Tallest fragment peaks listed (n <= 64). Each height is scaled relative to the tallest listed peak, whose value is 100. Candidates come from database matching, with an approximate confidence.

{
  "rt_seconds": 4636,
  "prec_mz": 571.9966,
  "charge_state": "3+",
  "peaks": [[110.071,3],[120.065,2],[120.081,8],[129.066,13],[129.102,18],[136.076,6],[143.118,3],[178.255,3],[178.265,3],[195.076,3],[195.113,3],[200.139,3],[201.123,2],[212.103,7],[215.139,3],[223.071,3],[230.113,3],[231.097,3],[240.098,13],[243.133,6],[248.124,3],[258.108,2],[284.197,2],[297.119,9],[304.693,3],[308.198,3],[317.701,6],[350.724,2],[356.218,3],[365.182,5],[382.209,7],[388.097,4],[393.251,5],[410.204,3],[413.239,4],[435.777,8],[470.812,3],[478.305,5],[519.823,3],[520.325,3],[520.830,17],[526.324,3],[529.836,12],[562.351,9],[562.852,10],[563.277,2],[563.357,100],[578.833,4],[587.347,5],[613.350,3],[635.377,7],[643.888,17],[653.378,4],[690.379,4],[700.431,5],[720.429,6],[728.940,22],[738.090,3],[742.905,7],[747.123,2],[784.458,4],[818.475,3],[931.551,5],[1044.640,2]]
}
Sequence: EQGLIEILKKVSQQT
Certainty: near certain, 99%
Modified residues: none | Elemental formula: C75H132N20O25 | Calculated monoisotopic mass: 1712.9672 Da | Explained intensity: 29% | Backbone bonds with an ion: 10 of 14 | From protein: Programmed cell death protein 5 (PDCD5, O14737) | Precursor neutral mass: 1712.968 Da | Order taken from the database: E1-Q2, K10-Q13
Assigned peaks: 120.065 (y1) | 230.113 (a2) | 231.097 (y2-NH3) | 240.098 (b2-H2O) | 248.124 (y2) | 258.108 (b2) | 284.197 (internal-GLI) | 297.119 (b3-H2O) | 356.218 (internal-LIE) | 410.204 (b4-H2O) | 413.239 (internal-GLIE) | 578.833 (y10-NH3++) | 587.347 (y10++) | 635.377 (y11-NH3++) | 643.888 (y11++) | 690.379 (y6) | 700.431 (y12++) | 720.429 (y13-NH3++) | 728.940 (y13++) | 784.458 (y14-NH3++) | 818.475 (y7) | 931.551 (y8) | 1044.640 (y9)

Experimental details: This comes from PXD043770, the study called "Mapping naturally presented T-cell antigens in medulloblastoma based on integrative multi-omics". This one is from Homo sapiens. The sample: material: brain tumor tissue; clinical group: medulloblastoma; extract: HLA class II immunoprecipitation (Tü39 and L243). The samples were not digested with a protease. Instrument: Orbitrap Fusion Lumos; fragmentation: HCD.